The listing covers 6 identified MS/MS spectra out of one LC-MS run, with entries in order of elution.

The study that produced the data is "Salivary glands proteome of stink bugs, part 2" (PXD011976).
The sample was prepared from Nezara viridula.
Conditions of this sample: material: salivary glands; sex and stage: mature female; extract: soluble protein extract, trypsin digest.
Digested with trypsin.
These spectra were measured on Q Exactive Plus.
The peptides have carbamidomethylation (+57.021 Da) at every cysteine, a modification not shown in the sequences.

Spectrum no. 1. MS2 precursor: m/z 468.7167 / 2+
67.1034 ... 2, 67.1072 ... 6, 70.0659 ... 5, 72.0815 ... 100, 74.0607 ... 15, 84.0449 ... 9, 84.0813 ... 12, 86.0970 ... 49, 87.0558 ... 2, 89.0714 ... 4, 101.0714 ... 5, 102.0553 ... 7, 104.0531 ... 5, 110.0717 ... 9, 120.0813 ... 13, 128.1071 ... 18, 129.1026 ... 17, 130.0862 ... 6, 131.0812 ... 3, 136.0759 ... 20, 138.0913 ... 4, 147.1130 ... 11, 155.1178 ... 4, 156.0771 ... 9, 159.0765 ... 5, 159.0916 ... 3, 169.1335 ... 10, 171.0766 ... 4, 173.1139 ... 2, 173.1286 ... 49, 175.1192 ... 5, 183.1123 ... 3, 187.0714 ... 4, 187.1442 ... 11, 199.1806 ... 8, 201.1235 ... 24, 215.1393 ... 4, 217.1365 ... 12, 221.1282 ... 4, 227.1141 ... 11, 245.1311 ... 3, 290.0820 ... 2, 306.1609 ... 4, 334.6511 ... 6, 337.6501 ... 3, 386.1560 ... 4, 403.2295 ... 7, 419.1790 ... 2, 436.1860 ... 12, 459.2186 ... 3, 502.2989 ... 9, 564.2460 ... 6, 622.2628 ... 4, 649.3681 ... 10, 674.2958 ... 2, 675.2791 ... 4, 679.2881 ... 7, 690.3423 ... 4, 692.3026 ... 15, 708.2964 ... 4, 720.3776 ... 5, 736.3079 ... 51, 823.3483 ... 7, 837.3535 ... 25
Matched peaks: y1 +K (147.1130) | y3 +CE (436.1860) | y4 +W (622.2628) | y5 +G (679.2881) | y6 +G (736.3079) | y7 +T (837.3535) | y7++ (419.1790) | b2 +VT (201.1235) | y1-H2O (129.1026) | y1-NH3 (130.0862) | b2-H2O (183.1123) | a2 (173.1286) | internal TG-CO (131.0812) | internal TG (159.0765) | internal CE (290.0820) | Imm-V (72.0815) | Imm-T (74.0607) | Imm-E-H2O (84.0449) | Imm-K-NH3 (84.0813) | Imm-E (102.0553) | Imm-W (159.0916)
Sequence: VTGGWCEK
Confidence in the match: 0.99
Also possible: none close
Calculated mass: 935.4171 Da
Share of listed intensity explained: 53%
From protein: RNA helicase (NEZAVI_LOCUS6139, A0A9P0H5S9)
Order taken from the database: C6-E7

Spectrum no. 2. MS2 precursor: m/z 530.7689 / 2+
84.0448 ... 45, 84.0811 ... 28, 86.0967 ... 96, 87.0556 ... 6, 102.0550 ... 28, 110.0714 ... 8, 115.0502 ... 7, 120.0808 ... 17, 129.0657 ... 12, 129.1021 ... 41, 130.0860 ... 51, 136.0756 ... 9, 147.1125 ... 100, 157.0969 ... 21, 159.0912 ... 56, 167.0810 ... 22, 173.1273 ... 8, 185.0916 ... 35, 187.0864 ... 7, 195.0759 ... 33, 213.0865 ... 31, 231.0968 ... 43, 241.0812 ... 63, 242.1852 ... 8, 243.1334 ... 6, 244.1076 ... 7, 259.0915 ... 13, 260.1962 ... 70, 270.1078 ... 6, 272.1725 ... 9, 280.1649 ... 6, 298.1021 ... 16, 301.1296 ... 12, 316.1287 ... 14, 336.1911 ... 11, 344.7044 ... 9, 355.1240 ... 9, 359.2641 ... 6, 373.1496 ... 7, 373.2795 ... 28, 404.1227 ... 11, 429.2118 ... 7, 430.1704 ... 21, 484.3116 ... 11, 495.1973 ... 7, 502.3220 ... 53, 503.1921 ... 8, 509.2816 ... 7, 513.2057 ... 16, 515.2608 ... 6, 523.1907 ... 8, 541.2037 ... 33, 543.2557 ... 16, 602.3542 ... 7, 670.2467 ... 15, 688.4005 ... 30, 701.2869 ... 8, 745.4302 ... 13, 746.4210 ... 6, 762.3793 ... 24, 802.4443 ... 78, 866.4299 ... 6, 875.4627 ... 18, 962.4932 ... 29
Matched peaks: y1 +K (147.1125) | y2 +L (260.1962) | y3 +I (373.2795) | y4 +E (502.3220) | y5 +W (688.4005) | y5++ (344.7044) | y7 +GG (802.4443) | b2 +EE (259.0915) | y1-H2O (129.1021) | y1-NH3 (130.0860) | y2-H2O (242.1852) | y4-H2O (484.3116) | y5-NH3++ (336.1911) | b2-H2O (241.0812) | b3-H2O (298.1021) | b4-H2O (355.1240) | b5-H2O (541.2037) | b6-H2O (670.2467) | a1 (102.0550) | a2 (231.0968) | internal GG-CO (87.0556) | internal GG (115.0502) | internal EI (243.1334) | internal GW (244.1076) | internal GGW (301.1296) | internal WE (316.1287) | internal GWE (373.1496) | internal WEI (429.2118) | internal EGGW (430.1704) | Imm-E-H2O (84.0448) | Imm-K-NH3 (84.0811) | Imm-L/I (86.0967) | Imm-W (159.0912)
Sequence: EEGGWEILK
Confidence in the match: 0.99
Also possible: none close
Calculated mass: 1059.5237 Da
Share of listed intensity explained: 71%
From protein: Basement membrane-specific heparan sulfate proteoglycan core protein (NEZAVI_LOCUS5247, A0A9P0EID5)
Order taken from the database: none

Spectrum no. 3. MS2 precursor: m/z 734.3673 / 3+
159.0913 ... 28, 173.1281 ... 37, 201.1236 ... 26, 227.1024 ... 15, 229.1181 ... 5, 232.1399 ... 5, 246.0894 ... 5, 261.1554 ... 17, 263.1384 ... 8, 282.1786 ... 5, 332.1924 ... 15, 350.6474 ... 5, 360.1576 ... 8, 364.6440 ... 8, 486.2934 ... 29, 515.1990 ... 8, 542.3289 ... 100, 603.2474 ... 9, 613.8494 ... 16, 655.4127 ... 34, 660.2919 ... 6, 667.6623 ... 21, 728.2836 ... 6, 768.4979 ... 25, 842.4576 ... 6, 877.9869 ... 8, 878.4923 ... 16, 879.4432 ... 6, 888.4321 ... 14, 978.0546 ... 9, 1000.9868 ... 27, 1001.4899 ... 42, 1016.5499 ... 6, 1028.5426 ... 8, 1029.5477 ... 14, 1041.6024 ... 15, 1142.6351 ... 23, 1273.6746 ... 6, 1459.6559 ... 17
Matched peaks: y3 +GGK (261.1554) | y4 +A (332.1924) | y6 +PL (542.3289) | y7 +L (655.4127) | y8 +L (768.4979) | y10 +SW (1041.6024) | y18++ (1000.9868) | y18+++ (667.6623) | b2 +VT (201.1236) | a2 (173.1281) | internal PE (227.1024) | internal PLA (282.1786) | internal PECFGH (728.2836) | Imm-W (159.0913) | y18++ 13C (1001.4899)
Sequence: VTPECFGHMTSWLLPLAGGK
Confidence in the match: 0.90
Also possible: none close
Calculated mass: 2200.0809 Da
Share of listed intensity explained: 63%
From protein: Protein deacetylase HDAC6 (NEZAVI_LOCUS14086, A0A9P0HQX7)
Order taken from the database: V1-T2, P3-T10, S11-W12, P15-L16, G18-K20

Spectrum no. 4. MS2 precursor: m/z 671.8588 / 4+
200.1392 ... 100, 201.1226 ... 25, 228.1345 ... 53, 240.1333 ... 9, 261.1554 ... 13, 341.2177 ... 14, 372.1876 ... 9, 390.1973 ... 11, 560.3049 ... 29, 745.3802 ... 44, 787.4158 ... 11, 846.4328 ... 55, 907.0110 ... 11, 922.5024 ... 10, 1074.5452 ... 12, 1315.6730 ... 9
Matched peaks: y2 +NK (261.1554) | y3 +E (390.1973) | y5 +AV (560.3049) | y7 +GQ (745.3802) | y8 +T (846.4328) | y10 +EV (1074.5452) | y12 +IQ (1315.6730) | b2 +NI (228.1345) | b3 +L (341.2177) | y3-H2O (372.1876) | a2 (200.1392) | internal LS (201.1226)
Sequence: NILSGVAEQSLEKIQEVTGQAVENK
Confidence in the match: 0.90
Also possible: none close
Calculated mass: 2683.4028 Da
Share of listed intensity explained: 90%
From protein: Neuropeptide (NEZAVI_LOCUS15768, A0A9P0MZJ6)
Order taken from the database: N1-I2, S4-K13, I14-Q15, E16-V17, G19-Q20, A21-V22, N24-K25

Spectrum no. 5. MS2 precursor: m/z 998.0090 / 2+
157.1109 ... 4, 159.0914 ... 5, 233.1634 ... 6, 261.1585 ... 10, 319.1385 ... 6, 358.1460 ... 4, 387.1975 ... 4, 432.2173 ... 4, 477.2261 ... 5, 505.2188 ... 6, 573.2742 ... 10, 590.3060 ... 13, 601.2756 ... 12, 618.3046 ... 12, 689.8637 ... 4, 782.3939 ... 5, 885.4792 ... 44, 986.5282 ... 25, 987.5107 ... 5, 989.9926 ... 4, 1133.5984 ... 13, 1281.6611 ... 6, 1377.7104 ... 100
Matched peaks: y8 (885.4792) | y9 +T (986.5282) | y10 +F (1133.5984) | y12 +PF (1377.7104) | y13++ +W (782.3939) | b2 +IF (261.1585) | b4 +GN (432.2173) | b5 +W (618.3046) | b5-NH3 (601.2756) | a2 (233.1634) | a5 (590.3060) | internal FGN (319.1385) | internal FGNW (505.2188) | Imm-W (159.0914)
Sequence: IFGNWPFFTPSQTSPIR
Confidence in the match: 0.90
Also possible: none close
Calculated mass: 1994.0050 Da
Share of listed intensity explained: 85%
From protein: Uncharacterized protein (NEZAVI_LOCUS11039, A0A9P0MP64)
Order taken from the database: I1-F2, G3-N4, P6-F7, P10-R17

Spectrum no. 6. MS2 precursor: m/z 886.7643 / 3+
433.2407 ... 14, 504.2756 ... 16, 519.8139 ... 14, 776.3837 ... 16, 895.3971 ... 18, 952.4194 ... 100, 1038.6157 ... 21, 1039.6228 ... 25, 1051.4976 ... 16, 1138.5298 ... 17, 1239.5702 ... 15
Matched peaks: y4 (433.2407) | y5 +A (504.2756) | y8 +MEM (895.3971) | y9 +G (952.4194) | y10 +V (1051.4976) | y11 +S (1138.5298) | y12 +T (1239.5702) | b8 (776.3837)
Sequence: LASSAQAFGTAVSDLTSVGMEMAGQTK
Confidence in the match: 0.90
Also possible: none close
Calculated mass: 2657.2677 Da
Share of listed intensity explained: 78%
From protein: Talin-2 (NEZAVI_LOCUS10884, A0A9P0MTF9)
Order taken from the database: L1-F8, G9-L15, M20-M22, G24-K27